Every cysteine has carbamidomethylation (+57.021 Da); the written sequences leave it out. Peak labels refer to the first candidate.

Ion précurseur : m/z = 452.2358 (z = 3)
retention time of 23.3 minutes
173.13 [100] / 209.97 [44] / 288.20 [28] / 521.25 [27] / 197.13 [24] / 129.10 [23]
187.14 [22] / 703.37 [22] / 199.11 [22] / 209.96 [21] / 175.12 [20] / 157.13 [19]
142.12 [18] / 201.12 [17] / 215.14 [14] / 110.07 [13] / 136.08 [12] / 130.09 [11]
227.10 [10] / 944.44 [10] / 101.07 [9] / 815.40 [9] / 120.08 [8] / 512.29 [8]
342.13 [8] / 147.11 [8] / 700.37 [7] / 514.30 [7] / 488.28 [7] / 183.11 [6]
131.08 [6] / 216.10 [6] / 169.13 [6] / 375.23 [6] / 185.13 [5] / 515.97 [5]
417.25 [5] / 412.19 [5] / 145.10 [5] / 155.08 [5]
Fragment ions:
  375.23 y3
  512.29 y4
  700.37 y6
  815.40 y7
  944.44 y8
  521.25 y9++
  215.14 b2
  201.12 y2-H2O
  197.13 b2-H2O
  187.14 a2
  342.13 int(PED)
  110.07 imm. H
Suggested sequence: ITVPEDSTHRVT
Estimated confidence: secure, 99%
Close rivals: none in contention
Modified residues: none
Backbone bonds with an ion: 7 of 11
Precursor neutral mass: 1353.686 Da
Residues the ladder does not order: I1-T2, S7-T8, R10-T12

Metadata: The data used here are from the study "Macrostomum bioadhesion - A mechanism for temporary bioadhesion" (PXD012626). The analysed material came from Macrostomum lignano. Conditions of this sample: strain: DV1. The proteins were cleaved with trypsin. MS instrument: Q Exactive | fragmentation: HCD.